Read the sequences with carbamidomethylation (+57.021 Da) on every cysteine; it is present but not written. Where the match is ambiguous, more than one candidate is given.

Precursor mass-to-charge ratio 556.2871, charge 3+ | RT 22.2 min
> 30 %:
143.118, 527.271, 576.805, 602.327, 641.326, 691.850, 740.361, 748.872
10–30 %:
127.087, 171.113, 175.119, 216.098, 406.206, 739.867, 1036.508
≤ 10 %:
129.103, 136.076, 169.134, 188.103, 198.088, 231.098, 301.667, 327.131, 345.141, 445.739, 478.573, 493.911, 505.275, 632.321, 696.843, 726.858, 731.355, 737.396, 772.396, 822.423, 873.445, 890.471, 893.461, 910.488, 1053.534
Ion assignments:
mz,ion
136.076,imm(Y)
143.118,a2
171.113,b2
175.119,y1
188.103,internal NT-CO
198.088,internal NT-H2O
216.098,internal NT
231.098,internal TE
327.131,internal NTE-H2O
345.141,internal NTE
445.739,y7²⁺
527.271,y8²⁺
576.805,y9²⁺
632.321,y10-H2O²⁺
641.326,y10²⁺
691.850,y11²⁺
739.867,y12-H2O²⁺
740.361,y12-NH3²⁺
748.872,y12²⁺
772.396,y6-NH3
873.445,y7-NH3
890.471,y7
1036.508,y8-NH3
1053.534,y8
Interpretation: GINTEVYTTEEVRR
Reliability: near certain
Modified residues: none; Monoisotopic mass: 1665.8322 Da; Error: +4.3 ppm; Explained intensity: 79%; Backbone bonds with an ion: 7 of 13; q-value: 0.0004; Protein match: 3-isopropylmalate dehydrogenase (leuB, A0A0S4KTR1); Position in protein: 158-171; Species: Candidatus Nitrospira; Neutral mass: 1665.839 Da

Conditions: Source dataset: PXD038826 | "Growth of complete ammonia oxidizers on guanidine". Biological source: Candidatus Nitrospira inopinata. Digestion of the proteins employed trypsin. Peptides were fragmented with HCD and the spectra were recorded on Q Exactive HF.